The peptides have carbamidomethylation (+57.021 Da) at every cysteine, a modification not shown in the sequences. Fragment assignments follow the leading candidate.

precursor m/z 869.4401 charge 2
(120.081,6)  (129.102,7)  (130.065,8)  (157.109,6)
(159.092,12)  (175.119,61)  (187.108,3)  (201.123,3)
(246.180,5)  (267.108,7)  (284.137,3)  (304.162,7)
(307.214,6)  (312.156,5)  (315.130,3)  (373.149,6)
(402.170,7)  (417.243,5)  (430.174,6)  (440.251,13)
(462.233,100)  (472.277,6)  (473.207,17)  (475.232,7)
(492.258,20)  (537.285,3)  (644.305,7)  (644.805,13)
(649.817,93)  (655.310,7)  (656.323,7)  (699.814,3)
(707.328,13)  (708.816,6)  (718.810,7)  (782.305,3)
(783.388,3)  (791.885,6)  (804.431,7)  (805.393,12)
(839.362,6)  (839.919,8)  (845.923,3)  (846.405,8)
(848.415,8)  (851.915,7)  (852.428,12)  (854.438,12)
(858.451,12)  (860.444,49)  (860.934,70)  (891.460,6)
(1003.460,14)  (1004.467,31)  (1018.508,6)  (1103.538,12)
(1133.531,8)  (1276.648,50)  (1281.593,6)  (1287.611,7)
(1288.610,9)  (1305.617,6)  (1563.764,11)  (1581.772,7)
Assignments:
175.119	y1 +R
537.285	y4 +QSF
804.431	y7 +PAV
891.460	y8 +S
1276.648	y12
707.328	y13++ +D(na)
805.393	y15++ +PV
462.233	b4
1563.764	b15
157.109	y1-H2O
307.214	b3-H2O
656.323	b13-H2O++
860.444	precursor-H2O++
860.934	precursor-NH3++
120.081	Imm-F
159.092	Imm-W
ID: KPVDWGAASPAVQSFR + a sodium ion in place of a proton (+21.982 Da) (site open)
Posterior probability: 30%
Observed mass: 1736.866 Da

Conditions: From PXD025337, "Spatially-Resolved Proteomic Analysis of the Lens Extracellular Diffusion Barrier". Sample source (organism): Bos taurus. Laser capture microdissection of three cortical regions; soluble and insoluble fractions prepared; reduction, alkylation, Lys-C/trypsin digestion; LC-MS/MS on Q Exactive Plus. The sample: material: lens cortex (laser capture microdissected). The protease here was trypsin. Fragmentation was carried out by HCD, with Q Exactive Plus as the instrument.